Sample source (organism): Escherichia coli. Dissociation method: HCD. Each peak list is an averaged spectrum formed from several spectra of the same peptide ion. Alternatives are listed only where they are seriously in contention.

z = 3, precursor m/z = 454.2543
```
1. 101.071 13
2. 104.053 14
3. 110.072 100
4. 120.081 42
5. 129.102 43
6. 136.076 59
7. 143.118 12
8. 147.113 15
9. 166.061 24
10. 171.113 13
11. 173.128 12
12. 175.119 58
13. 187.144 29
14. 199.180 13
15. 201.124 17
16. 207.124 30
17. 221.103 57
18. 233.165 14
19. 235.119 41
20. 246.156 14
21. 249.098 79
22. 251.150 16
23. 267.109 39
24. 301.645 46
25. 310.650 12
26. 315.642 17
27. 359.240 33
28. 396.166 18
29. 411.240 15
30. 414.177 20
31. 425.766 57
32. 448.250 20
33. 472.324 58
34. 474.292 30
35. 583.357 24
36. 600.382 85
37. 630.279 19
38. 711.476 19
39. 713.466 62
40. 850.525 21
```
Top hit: EHFPHLQIIAR, probability 99%
Molecular formula: C63H97N19O15; Share of listed intensity explained: 70%; Organism: Escherichia coli
Annotation: immonium Q (101.071); immonium H (110.072); immonium F (120.081); y1 (175.119); int. PH-CO (207.124); int. PH (235.119); y2 (246.156); b2-H2O (249.098); int. HL (251.150); b2 (267.109); b5-H2O^2+ (315.642); y3 (359.240); b3-H2O (396.166); y10^3+ (411.240); b3 (414.177); y7^2+ (425.766); precursor-H2O^3+ (448.250); y4 (472.324); y8^2+ (474.292); y5-NH3 (583.357); y5 (600.382); b5-H2O (630.279); y6 (713.466); y7 (850.525)